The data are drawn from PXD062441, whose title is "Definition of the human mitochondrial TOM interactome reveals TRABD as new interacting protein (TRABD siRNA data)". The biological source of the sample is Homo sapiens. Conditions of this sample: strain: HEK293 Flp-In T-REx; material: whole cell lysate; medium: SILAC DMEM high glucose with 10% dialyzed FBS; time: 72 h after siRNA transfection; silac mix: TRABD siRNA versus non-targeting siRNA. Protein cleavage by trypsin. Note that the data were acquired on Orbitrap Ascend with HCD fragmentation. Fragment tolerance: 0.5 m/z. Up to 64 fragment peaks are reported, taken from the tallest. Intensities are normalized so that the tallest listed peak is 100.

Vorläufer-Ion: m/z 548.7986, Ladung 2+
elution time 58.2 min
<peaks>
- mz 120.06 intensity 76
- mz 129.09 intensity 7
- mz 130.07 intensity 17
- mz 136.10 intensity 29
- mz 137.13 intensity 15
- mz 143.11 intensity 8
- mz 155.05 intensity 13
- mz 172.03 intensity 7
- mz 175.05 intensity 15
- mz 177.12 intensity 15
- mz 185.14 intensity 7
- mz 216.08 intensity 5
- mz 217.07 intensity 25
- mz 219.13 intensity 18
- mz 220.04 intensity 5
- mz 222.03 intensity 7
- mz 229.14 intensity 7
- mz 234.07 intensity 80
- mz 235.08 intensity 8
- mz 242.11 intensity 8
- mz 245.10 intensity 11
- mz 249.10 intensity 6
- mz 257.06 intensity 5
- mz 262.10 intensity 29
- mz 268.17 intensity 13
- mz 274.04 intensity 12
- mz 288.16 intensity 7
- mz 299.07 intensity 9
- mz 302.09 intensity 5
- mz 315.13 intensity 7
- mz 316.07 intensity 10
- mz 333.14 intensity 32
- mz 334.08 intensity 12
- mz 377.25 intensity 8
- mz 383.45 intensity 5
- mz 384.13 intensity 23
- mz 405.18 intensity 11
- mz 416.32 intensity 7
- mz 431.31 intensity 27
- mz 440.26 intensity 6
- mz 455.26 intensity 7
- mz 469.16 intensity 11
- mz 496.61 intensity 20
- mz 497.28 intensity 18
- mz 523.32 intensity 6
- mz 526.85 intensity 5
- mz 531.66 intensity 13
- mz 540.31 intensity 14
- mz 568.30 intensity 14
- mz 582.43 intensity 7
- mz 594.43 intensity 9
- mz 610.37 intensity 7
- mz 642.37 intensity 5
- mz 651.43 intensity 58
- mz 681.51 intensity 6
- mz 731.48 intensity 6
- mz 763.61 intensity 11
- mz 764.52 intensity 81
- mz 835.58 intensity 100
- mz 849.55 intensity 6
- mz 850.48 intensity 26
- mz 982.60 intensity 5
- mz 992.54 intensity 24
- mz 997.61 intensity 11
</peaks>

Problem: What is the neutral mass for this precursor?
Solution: The calculation (m/z − 1.00728) × 2 returns 1095.583 Da.

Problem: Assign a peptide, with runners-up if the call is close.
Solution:
1. NFAIGYYLK(+8) - very strong, 99%

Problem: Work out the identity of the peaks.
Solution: 835.58 [y7] | 764.52 [y6] | 234.07 [a2] | 120.06 [Imm-F] | 651.43 [y5] | 333.14 [b3] | 136.10 [Imm-Y] | 262.10 [b2] | 431.31 [y3] | 268.17 [y2] | 155.05 [y1] | 245.10 [b2-NH3] | 316.07 [b3-NH3] | 594.43 [y4] | 315.13 [b3-H2O] | 982.60 [y8]

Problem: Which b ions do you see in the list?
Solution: b2 and b3.

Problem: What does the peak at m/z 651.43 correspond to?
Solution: m/z 651.43, ion y5, the last 5 residues (GYYLK), charge 1+.

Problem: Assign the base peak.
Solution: m/z 835.58 represents y7, namely the last 7 residues (AIGYYLK), charge 1+.